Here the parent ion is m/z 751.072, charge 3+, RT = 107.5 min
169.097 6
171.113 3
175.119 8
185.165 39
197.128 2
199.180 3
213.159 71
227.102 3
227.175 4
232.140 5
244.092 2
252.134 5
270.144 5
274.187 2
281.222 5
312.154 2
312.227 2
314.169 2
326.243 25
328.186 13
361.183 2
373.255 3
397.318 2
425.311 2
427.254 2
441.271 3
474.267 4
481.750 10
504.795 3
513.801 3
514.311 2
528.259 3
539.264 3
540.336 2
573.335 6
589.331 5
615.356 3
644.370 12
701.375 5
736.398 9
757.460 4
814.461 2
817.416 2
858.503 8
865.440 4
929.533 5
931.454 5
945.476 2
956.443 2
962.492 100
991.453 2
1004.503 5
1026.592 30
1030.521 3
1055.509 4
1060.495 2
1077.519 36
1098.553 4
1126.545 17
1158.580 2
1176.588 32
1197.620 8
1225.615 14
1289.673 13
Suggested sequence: AVEQDIRDAGAVPATIAVIEGR
Est. probability: 99%
PTMs: none; Formula: C96H163N29O33; Matched intensity: 26%; Backbone bonds with an ion: 13 of 21; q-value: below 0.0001; From protein: Pseudouridine-5'-phosphate glycosidase (psuG, Q5LRR4); Neutral mass: 2250.194 Da; Residues the ladder does not order: A1-V2, E3-G10
Explained peaks:
- y10, 1026.592
- b11, 1126.545
- b12, 1225.615
- y6, 644.370
- a12, 1197.620
- y1, 175.119
- y8, 858.503
- y5, 573.335
- int(PAT), 270.144
- y2, 232.140
- int(PAT-H2O), 252.134
- y9, 929.533
- y7, 757.460
- y4, 474.267
- b10, 1055.509
- a11, 1098.553
- b10²⁺, 528.259
- y10²⁺, 513.801
- b2, 171.113
- y10-H2O²⁺, 504.795
- int(DAG), 244.092
- y3, 361.183
Likely interfering peptide: VLIVDPEFSEVVR (2+), giving b2 213.159, y2 274.187, b3 326.243, y3 373.255, b4 425.311, b5 540.336, y5 589.331, y6 736.398, y7 865.440, y8 962.492, y9 1077.519, y10 1176.588, y11 1289.673

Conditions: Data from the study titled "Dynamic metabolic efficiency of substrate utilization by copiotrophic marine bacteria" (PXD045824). Species listed for the study: Alteromonas macleodii and Ruegeria pomeroyi DSS-3. Sample details: strain: DSS-3; material: cells; medium: acetate. Proteins were proteolysed with trypsin. Instrument for these spectra: Orbitrap Fusion.